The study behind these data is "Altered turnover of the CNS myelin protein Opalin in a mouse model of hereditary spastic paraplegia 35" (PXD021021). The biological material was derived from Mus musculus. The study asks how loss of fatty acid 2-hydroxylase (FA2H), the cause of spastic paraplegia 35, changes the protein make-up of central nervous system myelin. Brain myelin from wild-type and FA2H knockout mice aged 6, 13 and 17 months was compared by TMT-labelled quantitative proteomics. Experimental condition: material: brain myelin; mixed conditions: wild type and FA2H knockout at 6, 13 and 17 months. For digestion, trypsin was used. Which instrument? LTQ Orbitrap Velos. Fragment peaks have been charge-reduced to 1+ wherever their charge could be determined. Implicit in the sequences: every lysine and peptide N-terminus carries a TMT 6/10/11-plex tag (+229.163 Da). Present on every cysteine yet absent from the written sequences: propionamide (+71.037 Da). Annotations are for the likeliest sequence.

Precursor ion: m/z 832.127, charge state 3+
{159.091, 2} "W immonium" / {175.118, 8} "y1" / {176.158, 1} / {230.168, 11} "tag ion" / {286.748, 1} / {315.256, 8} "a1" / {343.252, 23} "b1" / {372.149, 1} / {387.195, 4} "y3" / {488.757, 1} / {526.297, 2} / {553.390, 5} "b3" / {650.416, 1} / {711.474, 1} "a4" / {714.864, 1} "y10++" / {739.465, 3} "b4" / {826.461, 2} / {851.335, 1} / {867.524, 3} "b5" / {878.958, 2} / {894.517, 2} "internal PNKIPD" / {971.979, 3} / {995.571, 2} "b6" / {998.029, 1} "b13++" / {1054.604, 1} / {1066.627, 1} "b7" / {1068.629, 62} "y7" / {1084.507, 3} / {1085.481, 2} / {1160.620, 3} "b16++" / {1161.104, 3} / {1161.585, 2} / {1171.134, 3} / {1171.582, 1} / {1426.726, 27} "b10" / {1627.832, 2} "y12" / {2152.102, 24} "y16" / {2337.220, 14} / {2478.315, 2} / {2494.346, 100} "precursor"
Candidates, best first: {"LPLWQQACADPNKIPDR": 0.99}
Theoretical neutral mass: 2493.3568 Da | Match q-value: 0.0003 | Protein: BAR/IMD domain-containing adapter protein 2 (Baiap2, Q8BKX1) | Measured neutral mass: 2493.359 Da | Residues the ladder does not order: P2-L3, C8-D10, P11-K13, P15-D16